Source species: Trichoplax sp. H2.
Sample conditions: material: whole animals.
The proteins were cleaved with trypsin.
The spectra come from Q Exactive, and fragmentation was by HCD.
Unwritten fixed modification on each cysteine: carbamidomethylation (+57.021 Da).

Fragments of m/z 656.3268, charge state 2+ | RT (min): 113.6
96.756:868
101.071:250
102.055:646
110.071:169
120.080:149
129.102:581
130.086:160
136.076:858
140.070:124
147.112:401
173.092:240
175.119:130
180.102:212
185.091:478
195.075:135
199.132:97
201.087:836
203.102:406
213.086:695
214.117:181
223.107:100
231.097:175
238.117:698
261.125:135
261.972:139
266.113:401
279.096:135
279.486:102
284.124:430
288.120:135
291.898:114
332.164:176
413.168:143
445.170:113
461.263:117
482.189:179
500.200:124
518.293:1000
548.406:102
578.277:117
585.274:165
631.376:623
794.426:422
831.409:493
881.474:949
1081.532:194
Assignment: ETAESYIGSQVK
Probability: 99%
Modified residues: none | Precursor error: +2.8 ppm | Share of listed intensity explained: 62% | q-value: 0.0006
Annotation: 101.071 = Imm-Q | 102.055 = a1+ | 129.102 = y1-H2O+ | 130.086 = y1-NH3+ | 136.076 = Imm-Y | 147.112 = y1+ | 173.092 = internal TA | 201.087 = internal AE | 203.102 = a2+ | 213.086 = b2-H2O+ | 231.097 = b2+ | 284.124 = b3-H2O+ | 288.120 = internal AES | 413.168 = b4-H2O+ | 461.263 = y4+ | 500.200 = b5-H2O+ | 518.293 = y5+ | 631.376 = y6+ | 794.426 = y7+ | 881.474 = y8+ | 1081.532 = y10+